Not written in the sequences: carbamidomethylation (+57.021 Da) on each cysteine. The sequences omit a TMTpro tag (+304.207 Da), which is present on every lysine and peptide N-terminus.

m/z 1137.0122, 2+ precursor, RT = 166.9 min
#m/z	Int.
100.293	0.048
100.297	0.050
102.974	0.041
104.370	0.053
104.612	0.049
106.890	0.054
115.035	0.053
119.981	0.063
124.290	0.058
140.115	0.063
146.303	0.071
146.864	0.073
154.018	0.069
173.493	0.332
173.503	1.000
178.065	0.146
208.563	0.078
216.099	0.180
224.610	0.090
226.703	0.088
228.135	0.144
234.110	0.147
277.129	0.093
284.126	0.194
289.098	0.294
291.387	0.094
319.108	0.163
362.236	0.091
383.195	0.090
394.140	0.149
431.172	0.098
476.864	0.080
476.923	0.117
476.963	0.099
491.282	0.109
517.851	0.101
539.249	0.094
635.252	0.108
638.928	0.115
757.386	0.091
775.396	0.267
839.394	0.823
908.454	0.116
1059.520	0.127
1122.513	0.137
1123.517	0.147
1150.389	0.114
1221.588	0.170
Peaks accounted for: b5 at 839.394, b5-CH4SO at 775.396, internal-PGE at 284.126, y2-H2O at 216.099, b9 at 1221.588, internal-CSA at 319.108, y3 at 394.140, y2 at 234.110, b8 isotope at 1123.517, b8 at 1122.513, b2 at 491.282, b1 at 362.236, internal-PGEV at 383.195
Proposed sequence: GEM(ox)SNPGEVCSALNLCQS (confidence 90%)
PTMs: oxidation on M3; Chemical formula: C84[13C]7H150N24[15N]2O35S3; Error: +0.2 ppm; Intensity explained: 38%; Bonds covered: 7 of 17; Organism: Mus musculus; Measured neutral mass: 2272.010 Da; Specificity: one end was not made by the enzyme; Order not fixed by the main ion series: M3-N5, P6-E8, C10-L15, Q17-S18

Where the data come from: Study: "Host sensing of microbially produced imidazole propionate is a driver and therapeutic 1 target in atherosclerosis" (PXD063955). The sample comes from Mus musculus. Enzyme used for proteolysis: trypsin. Setup: Orbitrap Fusion, HCD.